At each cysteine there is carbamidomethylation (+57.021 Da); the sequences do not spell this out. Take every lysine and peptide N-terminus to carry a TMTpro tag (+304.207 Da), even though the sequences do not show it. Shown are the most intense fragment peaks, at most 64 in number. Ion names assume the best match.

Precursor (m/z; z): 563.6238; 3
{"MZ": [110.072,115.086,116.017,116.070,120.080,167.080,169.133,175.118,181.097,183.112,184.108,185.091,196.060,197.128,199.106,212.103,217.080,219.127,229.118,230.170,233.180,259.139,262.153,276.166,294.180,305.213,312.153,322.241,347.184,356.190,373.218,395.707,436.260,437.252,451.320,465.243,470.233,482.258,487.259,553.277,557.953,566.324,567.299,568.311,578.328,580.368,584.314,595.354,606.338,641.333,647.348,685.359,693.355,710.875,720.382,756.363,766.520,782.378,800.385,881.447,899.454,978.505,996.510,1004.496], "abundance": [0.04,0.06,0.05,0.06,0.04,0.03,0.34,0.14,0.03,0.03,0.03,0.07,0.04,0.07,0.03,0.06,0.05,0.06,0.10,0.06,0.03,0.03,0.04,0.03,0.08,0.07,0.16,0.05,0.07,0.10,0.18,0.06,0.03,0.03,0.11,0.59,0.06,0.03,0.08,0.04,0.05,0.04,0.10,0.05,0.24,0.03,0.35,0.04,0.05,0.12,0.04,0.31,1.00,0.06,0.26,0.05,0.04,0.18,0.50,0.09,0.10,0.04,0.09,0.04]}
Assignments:
mz,ion
169.13,int PV-CO
175.12,y1
181.10,int TP-H2O
184.11,int PN-CO
197.13,int PV
199.11,int TP
212.10,int PN
217.08,int DT
229.12,int LD
259.14,y2-NH3
276.17,y2
305.21,cleaved tag
312.15,int DPV
356.19,y3-NH3
373.22,y3
437.25,a1
465.24,b1
470.23,y4-NH3
487.26,y4
557.95,precursor-NH3+++
578.33,b2
584.31,y5
685.36,y6
693.36,b3
782.38,y7-H2O
800.39,y7
881.45,y8-H2O
899.45,y8
978.51,y9-H2O
996.51,y9
1004.50,b6
Top candidate: CLDPVDTPNPTR - high
Elemental formula: C65[13C]7H118N18[15N]2O24S; Error: -1.7 ppm; Explained intensity: 72%; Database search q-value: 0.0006; Protein match: Antileukoproteinase (SLPI, P03973); Location: 72-83; Order not shown by the fragments: none

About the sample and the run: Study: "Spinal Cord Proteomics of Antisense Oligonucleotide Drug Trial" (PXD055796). The biological source of the sample is Homo sapiens. Urea lysis, LysC/trypsin digestion, HLB desalting, TMT labelling with a pooled internal standard per batch, high-pH reversed-phase offline fractionation, nano C18 180-min gradient, data-dependent HCD MS/MS on Orbitrap Astral. Sample conditions: run type: fraction series; material: spinal cord tissue; extract: high-pH reversed-phase peptide fraction; fraction: 55. The enzyme used for digestion was trypsin. Acquired on Orbitrap Astral with HCD.